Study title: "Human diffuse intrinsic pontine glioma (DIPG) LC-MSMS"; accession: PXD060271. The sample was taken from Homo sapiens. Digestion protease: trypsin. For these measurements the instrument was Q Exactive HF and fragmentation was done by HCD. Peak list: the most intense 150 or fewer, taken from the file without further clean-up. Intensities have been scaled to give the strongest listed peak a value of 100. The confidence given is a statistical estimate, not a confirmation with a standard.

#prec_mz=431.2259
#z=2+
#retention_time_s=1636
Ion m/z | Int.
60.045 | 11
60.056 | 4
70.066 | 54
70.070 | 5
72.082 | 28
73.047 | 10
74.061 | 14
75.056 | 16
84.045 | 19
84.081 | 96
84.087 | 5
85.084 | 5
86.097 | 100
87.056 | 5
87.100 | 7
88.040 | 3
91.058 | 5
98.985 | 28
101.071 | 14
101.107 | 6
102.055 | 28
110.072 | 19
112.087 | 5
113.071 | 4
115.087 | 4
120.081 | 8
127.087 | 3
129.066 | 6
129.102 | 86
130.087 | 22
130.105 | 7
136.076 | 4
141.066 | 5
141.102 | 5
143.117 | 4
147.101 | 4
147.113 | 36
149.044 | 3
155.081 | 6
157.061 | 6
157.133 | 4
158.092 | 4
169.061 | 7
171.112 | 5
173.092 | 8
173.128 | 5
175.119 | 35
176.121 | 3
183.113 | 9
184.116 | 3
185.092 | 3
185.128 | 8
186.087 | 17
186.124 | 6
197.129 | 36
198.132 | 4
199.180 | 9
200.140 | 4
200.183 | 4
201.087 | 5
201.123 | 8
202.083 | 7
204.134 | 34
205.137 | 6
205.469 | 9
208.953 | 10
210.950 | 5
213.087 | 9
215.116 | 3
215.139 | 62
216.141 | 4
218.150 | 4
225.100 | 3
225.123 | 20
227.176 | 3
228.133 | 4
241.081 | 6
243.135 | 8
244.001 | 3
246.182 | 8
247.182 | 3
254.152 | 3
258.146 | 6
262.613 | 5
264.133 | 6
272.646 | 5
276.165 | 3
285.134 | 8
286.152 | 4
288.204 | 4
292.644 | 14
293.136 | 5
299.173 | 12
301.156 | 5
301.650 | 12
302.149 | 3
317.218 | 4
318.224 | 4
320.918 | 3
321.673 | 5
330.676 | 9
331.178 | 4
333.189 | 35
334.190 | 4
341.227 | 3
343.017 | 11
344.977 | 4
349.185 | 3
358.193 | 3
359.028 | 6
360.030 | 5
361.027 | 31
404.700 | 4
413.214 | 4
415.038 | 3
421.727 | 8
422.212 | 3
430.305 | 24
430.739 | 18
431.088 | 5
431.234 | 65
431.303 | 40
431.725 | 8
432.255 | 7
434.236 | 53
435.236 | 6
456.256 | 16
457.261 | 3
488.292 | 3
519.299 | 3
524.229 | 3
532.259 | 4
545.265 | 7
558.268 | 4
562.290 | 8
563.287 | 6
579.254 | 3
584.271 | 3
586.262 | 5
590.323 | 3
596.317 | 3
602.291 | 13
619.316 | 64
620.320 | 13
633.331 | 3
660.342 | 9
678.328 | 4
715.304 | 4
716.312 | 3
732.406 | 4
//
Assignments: y1 at 175.119, y2 at 276.165, y3 at 333.189, y4 at 434.236, y5 at 562.290, y6 at 619.316, y7 at 732.406, b2 at 243.135, y1-NH3 at 158.092, y5-NH3 at 545.265, y5-H2O²⁺ at 272.646, y6-NH3 at 602.291, y6-H2O²⁺ at 301.156, y6-NH3²⁺ at 301.650, y7-NH3²⁺ at 358.193, b2-H2O at 225.123, a1 at 102.055, a2 at 215.139, prec-H2O²⁺ at 422.212, int LGQ at 299.173, immonium T at 74.061, immonium E-H2O at 84.045, immonium L/I at 86.097, immonium Q at 101.071, immonium R-NH3 at 112.087, immonium L/I iso1 at 87.100, y1 iso1 at 176.121, a2 iso1 at 216.141, y6-NH3²⁺ iso1 at 302.149, y3 iso1 at 334.190, y4 iso1 at 435.236, y6 iso1 at 620.320
Putative peptide: ELGQTGTR
Match confidence: high
Modified residues: none
Chemical formula: C34H60N12O14
Calculated mass: 860.4352 Da
Precursor error: +2.4 ppm
Explained intensity: 33%
Bond coverage: 7 of 7
Protein: Lipid droplet-regulating VLDL assembly factor AUP1 (AUP1, Q9Y679)
Residues: 251-258
Species: Homo sapiens
Neutral mass: 860.437 Da
Order not fixed by the main ion series: none